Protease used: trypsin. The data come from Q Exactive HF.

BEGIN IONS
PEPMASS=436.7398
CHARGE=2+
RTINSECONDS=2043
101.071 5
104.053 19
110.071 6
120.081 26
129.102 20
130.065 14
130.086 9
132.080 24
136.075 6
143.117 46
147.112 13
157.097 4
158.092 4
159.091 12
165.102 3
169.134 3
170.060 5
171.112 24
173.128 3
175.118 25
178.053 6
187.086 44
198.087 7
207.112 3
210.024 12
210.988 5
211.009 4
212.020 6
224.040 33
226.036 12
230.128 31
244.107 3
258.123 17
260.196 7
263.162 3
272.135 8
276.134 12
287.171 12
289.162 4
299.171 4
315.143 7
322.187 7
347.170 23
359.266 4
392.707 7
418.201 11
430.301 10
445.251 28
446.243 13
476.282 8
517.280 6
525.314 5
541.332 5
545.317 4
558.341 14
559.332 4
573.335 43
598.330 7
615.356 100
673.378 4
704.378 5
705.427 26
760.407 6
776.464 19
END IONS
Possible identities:
- AWGLGVNR: 99%
Modified residues: none; Molecular formula: C39H61N13O10; Backbone bonds with an ion: 5 of 7
Peak labels: 158.09 [y1-17] | 159.09 [imm. W] | 175.12 [y1] | 230.13 [a2] | 258.12 [b2] | 272.14 [y2-17] | 289.16 [y2] | 315.14 [b3] | 392.71 [y7-17^2+] | 445.25 [y4] | 558.34 [y5] | 598.33 [y6-17] | 615.36 [y6]